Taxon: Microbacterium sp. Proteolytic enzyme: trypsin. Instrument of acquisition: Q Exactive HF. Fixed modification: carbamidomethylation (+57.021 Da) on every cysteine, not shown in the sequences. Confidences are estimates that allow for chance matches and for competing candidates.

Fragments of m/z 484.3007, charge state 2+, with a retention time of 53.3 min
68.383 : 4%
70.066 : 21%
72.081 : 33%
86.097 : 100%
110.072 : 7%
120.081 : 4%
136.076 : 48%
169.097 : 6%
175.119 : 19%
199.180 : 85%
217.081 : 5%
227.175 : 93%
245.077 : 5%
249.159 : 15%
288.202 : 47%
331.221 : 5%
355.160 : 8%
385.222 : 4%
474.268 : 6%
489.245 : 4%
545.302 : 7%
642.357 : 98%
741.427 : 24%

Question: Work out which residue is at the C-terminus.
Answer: R, arginine.

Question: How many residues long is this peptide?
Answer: 8 residues in total.

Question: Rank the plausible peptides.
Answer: LIVEQPLR (95%)

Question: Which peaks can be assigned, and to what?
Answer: 86.097: imm. L/I | 642.357: y5+ | 227.175: b2+ | 199.180: a2+ | 288.202: y2+ | 72.081: imm. V | 741.427: y6+ | 70.066: imm. P | 175.119: y1+ | 355.160: int(EQP)